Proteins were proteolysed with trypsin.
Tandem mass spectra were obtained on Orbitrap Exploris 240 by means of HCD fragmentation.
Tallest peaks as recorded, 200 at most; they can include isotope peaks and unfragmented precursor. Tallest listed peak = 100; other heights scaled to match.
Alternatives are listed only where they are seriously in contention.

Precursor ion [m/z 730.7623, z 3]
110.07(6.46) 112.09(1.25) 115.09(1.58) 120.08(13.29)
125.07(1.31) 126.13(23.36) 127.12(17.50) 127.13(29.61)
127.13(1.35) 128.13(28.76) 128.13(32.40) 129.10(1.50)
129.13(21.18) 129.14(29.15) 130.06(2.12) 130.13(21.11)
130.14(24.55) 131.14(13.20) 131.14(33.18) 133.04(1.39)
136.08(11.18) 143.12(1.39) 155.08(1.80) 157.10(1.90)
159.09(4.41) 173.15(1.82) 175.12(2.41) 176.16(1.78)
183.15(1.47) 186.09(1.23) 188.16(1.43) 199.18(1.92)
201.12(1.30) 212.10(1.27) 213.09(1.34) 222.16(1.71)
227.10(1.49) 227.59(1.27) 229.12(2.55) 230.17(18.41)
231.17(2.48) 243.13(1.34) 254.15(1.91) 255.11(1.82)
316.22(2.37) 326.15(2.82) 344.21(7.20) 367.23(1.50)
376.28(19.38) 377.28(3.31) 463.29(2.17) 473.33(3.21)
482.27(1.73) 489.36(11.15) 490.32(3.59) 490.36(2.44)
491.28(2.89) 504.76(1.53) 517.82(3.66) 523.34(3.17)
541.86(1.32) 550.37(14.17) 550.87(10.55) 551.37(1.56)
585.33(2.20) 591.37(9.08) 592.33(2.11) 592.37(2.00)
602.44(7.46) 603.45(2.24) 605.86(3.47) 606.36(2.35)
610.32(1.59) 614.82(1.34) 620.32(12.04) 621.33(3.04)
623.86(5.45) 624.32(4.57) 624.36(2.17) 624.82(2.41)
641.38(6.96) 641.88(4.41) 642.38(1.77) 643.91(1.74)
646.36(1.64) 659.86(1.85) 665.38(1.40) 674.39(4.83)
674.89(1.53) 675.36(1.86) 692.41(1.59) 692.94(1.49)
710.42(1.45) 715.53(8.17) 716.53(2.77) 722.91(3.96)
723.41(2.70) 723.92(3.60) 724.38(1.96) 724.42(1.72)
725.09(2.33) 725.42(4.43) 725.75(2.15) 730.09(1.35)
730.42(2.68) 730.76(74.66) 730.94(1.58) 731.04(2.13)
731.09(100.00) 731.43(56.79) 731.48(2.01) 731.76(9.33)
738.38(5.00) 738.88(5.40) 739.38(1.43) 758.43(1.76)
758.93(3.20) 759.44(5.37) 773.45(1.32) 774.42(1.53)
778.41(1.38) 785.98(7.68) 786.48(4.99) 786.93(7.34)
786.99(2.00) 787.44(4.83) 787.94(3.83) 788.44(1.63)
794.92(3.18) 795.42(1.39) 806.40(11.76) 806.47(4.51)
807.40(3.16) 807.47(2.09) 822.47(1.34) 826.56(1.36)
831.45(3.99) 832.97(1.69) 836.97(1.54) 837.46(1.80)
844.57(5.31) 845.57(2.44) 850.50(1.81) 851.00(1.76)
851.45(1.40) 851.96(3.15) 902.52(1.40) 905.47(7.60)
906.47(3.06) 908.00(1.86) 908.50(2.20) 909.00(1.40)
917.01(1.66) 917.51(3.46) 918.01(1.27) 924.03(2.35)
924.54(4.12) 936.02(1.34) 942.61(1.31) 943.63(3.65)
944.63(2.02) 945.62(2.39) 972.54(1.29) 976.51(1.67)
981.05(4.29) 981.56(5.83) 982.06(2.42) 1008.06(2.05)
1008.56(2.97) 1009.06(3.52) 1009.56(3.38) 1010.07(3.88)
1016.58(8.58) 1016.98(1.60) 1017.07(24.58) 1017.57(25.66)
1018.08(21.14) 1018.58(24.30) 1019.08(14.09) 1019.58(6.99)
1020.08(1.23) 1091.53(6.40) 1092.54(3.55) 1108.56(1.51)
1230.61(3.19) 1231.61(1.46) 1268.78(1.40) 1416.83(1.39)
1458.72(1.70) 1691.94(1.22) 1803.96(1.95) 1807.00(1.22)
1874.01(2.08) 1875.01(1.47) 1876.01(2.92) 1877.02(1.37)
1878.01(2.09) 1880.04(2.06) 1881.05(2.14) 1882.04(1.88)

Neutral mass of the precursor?
The expression (m/z − 1.00728) × 3 evaluates to 2189.265 Da.

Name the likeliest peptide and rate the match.
[TMT6plex]-NFEWVADRVELLLK[TMT6plex] (0.99)

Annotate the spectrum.
376.28 (y1); 489.36 (y2); 602.44 (y3); 715.53 (y4); 844.57 (y5); 943.63 (y6); 550.37 (y7++); 692.94 (y10++); 785.98 (y11++); 850.50 (y12++); 924.03 (y13++); 344.21 (b1); 491.28 (b2); 620.32 (b3); 806.40 (b4); 905.47 (b5); 976.51 (b6); 1091.53 (b7); 624.32 (b8++); 738.38 (b10++); 794.92 (b11++); 851.45 (b12++); 908.00 (b13++); 826.56 (y5-H2O); 541.86 (y7-NH3++); 1268.78 (y9-NH3); 1230.61 (b8-NH3); 1458.72 (b10-NH3); 316.22 (a1); 463.29 (a2); 592.33 (a3); 778.41 (a4); 725.09 (p-NH3+++); 730.76 (p+++); 201.12 (internal VE-CO); 229.12 (internal VE); 243.13 (internal EL); 112.09 (imm(R-NH3)); 120.08 (imm(F)); 159.09 (imm(W)); 230.17 (intact tag); 126.13 (tag reporter); 127.12 (tag reporter); 127.13 (tag reporter); 127.13 (tag reporter); 128.13 (tag reporter); 128.13 (tag reporter); 129.13 (tag reporter); 129.14 (tag reporter); 130.13 (tag reporter); 130.14 (tag reporter); 131.14 (tag reporter); 131.14 (tag reporter); 231.17 (intact tag 13C); 377.28 (y1 13C); 490.36 (y2 13C); 550.87 (y7++ 13C); 551.37 (y7++ 13C2); 603.45 (y3 13C); 621.33 (b3 13C); 624.82 (b8++ 13C); 716.53 (y4 13C); 725.42 (p-NH3+++ 13C); 725.75 (p-NH3+++ 13C2); 731.09 (p+++ 13C); 731.43 (p+++ 13C2); 731.76 (p+++ 13C3); 738.88 (b10++ 13C); 739.38 (b10++ 13C2); 786.48 (y11++ 13C); 786.99 (y11++ 13C2); 795.42 (b11++ 13C); 807.40 (b4 13C); 845.57 (y5 13C); 906.47 (b5 13C); 908.50 (b13++ 13C); 909.00 (b13++ 13C2); 924.54 (y13++ 13C); 944.63 (y6 13C); 1092.54 (b7 13C); 1231.61 (b8-NH3 13C)

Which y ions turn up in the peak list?
y1, y2, y3, y4, y5, y6, y7, y10, y11, y12 and y13.

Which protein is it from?
Bifunctional phosphoribosylaminoimidazole carboxylase/phosphoribosylaminoimidazole succinocarboxamide synthetase (Paics, Q9DCL9), residues 248 to 261.

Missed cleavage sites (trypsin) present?
n = 1; after R8.